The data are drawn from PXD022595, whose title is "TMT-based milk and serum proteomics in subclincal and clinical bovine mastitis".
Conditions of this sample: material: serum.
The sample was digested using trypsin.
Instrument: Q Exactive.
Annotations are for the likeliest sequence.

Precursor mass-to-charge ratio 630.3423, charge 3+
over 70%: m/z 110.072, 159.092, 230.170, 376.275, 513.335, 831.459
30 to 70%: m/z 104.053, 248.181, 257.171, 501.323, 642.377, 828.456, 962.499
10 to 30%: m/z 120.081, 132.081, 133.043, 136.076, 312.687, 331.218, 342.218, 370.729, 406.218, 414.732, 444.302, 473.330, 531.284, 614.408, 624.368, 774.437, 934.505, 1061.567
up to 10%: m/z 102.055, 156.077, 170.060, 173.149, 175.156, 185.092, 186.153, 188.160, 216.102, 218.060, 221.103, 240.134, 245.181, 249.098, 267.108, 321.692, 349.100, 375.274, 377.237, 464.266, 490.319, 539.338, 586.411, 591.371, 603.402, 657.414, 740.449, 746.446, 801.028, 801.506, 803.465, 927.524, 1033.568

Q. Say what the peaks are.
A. y1 +K[+229.1629] = 376.275 | y2 +H = 513.335 | y2++ = 257.171 | y3 +E = 642.377 | y3++ = 321.692 | y4 +W = 828.456 | y4++ = 414.732 | y5 +V = 927.524 | y5++ = 464.266 | b1 +[+229.1629]-T = 331.218 | b2 +L = 444.302 | b3 +G = 501.323 | b4 +L = 614.408 | b5 +C[+57.0215] = 774.437 | b6 +G = 831.459 | b7 +M = 962.499 | b8 +V = 1061.567 | y3-H2O = 624.368 | y3-H2O++ = 312.687 | y4-NH3++ = 406.218 | a3 = 473.330 | a4 = 586.411 | a5 = 746.446 | a6 = 803.465 | a7 = 934.505 | a8 = 1033.568 | C[+57.0215]G internal = 218.060 | EH-H2O internal = 249.098 | EH internal = 267.108 | C[+57.0215]GM internal = 349.100 | imm(E) = 102.055 | imm(M) = 104.053 | imm(H) = 110.072 | imm(C(cam)) = 133.043 | imm(W) = 159.092 | whole tag = 230.170

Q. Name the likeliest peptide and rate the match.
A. [+229.1629]-TLGLC[+57.0215]GMVWEHK[+229.1629] (99%)